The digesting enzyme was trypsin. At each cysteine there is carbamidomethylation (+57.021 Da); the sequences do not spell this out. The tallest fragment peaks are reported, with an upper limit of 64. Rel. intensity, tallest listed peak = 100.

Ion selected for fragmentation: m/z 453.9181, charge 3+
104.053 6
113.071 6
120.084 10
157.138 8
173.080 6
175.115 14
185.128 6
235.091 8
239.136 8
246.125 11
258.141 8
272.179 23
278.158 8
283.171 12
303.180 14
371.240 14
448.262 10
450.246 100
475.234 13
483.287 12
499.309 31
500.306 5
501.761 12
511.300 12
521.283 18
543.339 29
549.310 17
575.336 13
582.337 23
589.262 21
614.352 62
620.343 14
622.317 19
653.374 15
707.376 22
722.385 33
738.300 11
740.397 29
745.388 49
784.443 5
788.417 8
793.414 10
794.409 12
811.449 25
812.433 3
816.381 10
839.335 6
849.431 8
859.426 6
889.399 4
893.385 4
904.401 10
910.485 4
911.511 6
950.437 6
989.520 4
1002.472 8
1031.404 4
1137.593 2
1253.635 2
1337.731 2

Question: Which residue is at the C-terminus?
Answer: Arginine, R.

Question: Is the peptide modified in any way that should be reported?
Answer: Modifications to report: none.

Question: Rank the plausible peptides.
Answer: RPAVSAASAVFAGR (almost certain, 99%)

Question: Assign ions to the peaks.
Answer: 175.115 = y1 | 258.141 = int AVS | 303.180 = y3 | 448.262 = prec-NH3^3+ | 450.246 = y4 | 511.300 = b5 | 549.310 = y5 | 582.337 = b6 | 620.343 = y6 | 653.374 = b7 | 707.376 = y7 | 722.385 = b8-H2O | 740.397 = b8 | 793.414 = b9-H2O | 794.409 = b9-NH3 | 811.449 = b9 | 849.431 = y9 | 910.485 = b10

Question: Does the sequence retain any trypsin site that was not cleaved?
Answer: None were missed.

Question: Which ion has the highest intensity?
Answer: m/z 450.246: y4, the last 4 residues (FAGR), charge 1+.

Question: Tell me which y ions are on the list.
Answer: y1, y3, y4, y5, y6, y7 and y9.